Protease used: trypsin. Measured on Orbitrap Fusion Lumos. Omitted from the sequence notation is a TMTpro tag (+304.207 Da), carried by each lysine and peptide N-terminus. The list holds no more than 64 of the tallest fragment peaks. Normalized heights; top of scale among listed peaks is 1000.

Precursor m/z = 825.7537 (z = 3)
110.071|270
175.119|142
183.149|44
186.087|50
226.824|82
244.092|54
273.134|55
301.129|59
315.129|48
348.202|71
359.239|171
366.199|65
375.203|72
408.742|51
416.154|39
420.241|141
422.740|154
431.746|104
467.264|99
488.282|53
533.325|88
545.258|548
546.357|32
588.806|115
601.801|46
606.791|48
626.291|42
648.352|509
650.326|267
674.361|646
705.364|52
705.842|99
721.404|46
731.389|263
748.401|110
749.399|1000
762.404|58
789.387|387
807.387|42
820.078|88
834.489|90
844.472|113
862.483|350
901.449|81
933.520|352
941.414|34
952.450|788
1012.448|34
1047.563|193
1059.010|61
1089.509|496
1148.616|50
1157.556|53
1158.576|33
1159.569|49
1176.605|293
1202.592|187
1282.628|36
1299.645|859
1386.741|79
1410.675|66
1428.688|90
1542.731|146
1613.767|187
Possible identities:
  DLDTIANEPLHYDWEALR: high
Elemental formula: C105[13C]7H168N26[15N]2O35 | Mass error: -0.4 ppm | Intensity explained: 89% | Bond coverage: 16 of 17 | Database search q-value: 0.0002 | Order not shown by the fragments: A16-L17
Fragment ions:
m/z 175.119: y1 +R
m/z 359.239: y3 +AL
m/z 488.282: y4 +E
m/z 674.361: y5 +W
m/z 789.387: y6 +D
m/z 952.450: y7 +Y
m/z 1089.509: y8 +H
m/z 545.258: y8 2+
m/z 1202.592: y9 +L
m/z 601.801: y9 2+
m/z 1299.645: y10 +P
m/z 650.326: y10 2+
m/z 1428.688: y11 +E
m/z 1542.731: y12 +N
m/z 1613.767: y13 +A
m/z 807.387: y13 2+
m/z 420.241: b1 +D
m/z 533.325: b2 +L
m/z 648.352: b3 +D
m/z 749.399: b4 +T
m/z 862.483: b5 +I
m/z 933.520: b6 +A
m/z 1047.563: b7 +N
m/z 1176.605: b8 +E
m/z 1386.741: b10 +PL
m/z 762.404: b11 2+ +H
m/z 901.449: b13 2+ +YD
m/z 1059.010: b15 2+ +WE
m/z 1282.628: y10-NH3
m/z 1410.675: y11-H2O
m/z 705.842: y11-H2O 2+
m/z 731.389: b4-H2O
m/z 844.472: b5-H2O
m/z 1159.569: b8-NH3
m/z 721.404: a4
m/z 834.489: a5
m/z 1148.616: a8
m/z 820.078: precursor-NH3 3+
m/z 186.087: internal AN
m/z 244.092: internal NE
m/z 273.134: internal HY-CO
m/z 301.129: internal HY
m/z 315.129: internal ANE
m/z 348.202: internal PLH
m/z 416.154: internal HYD
m/z 626.291: internal PLHYD
m/z 110.071: immonium H